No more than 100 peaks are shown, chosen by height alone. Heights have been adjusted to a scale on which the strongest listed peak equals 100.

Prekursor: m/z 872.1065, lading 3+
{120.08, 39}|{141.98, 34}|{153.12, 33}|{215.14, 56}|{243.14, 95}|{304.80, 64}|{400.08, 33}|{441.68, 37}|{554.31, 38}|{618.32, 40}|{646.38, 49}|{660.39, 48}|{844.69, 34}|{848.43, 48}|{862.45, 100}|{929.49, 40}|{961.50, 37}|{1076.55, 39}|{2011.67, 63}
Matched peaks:
y6 660.39
y8 +SD 862.45
y9 +V 961.50
b2 +IE 243.14
a2 215.14
Candidate sequences:
  IENQEGVDNIDAILEVSDGLMVAR[Methyl] (unlikely)
  IENQE[Methyl]GVDNIDAILEVSDGLMVAR (unlikely)
The doubt is over which residue is modified.
Observed mass: 2613.298 Da

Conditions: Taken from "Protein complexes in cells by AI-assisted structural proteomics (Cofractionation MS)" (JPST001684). This sample is of Bacillus subtilis subsp. subtilis str. 168 origin. Sample details: strain: 168. Proteins were proteolysed with trypsin. Source instrument: Q Exactive.